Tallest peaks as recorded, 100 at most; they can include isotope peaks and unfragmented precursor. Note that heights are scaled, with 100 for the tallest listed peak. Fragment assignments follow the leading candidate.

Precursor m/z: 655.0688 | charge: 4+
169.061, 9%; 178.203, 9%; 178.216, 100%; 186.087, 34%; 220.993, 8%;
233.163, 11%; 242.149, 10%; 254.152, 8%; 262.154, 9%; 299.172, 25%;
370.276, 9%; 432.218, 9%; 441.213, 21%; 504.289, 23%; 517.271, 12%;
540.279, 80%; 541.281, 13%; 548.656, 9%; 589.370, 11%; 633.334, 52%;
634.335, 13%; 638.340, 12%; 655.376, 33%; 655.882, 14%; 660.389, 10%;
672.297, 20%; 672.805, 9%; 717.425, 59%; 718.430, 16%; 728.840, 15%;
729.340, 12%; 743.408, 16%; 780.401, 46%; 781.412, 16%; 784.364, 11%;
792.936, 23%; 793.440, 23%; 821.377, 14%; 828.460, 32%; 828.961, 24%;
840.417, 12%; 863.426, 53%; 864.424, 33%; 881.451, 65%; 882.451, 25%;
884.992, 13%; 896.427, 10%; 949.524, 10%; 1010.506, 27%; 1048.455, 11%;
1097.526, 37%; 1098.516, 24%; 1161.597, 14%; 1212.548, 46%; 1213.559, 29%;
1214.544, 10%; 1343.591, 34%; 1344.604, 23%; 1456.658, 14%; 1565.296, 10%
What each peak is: y2 +SR = 262.154; y3 +K(+114.04) = 504.289; y4 +E = 633.334; y5 +F = 780.401; y6 +T = 881.451; y7 +E = 1010.506; y8 +S = 1097.526; y9 +D = 1212.548; y10 +M = 1343.591; y10++ = 672.297; y11 +I = 1456.658; y11++ = 728.840; y13++ +GQ = 821.377; b4 = 441.213; b5 +V = 540.279; b8 +PPE = 863.426; b8++ = 432.218; b10++ +LG = 517.271; b11 +Q = 1161.597; y12-NH3++ = 784.364; internal GQ = 186.087; internal QI = 242.149; internal LGQ = 299.172; b5 isotope = 541.281; y4 isotope = 634.335; y10++ isotope = 672.805; y11++ isotope = 729.340; b8 isotope = 864.424; y6 isotope = 882.451; y9 isotope = 1213.559; y10 isotope = 1344.604
Call: TTTHVPPELGQIMDSETFEK(+114.04)SR
Confidence: 99%
Formula: C111H177N31O40S
Theoretical neutral mass: 2616.2490 Da
Precursor mass error: -1.1 ppm
Explained intensity: 60%
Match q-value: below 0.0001
Protein: CAAX prenyl protease 1 homolog (ZMPSTE24, O75844)
Organism: Homo sapiens

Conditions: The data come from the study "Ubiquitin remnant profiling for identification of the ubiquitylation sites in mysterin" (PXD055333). The sample material stems from Homo sapiens. The sample: strain: HEK293T; material: cells; genotype: mysterin ATPase mutant (K2426A/K2775A) overexpression; extract: K-ε-GG ubiquitin remnant peptide enrichment. The digest was prepared with trypsin. Precursors were fragmented using HCD; instrument: Orbitrap Fusion Lumos.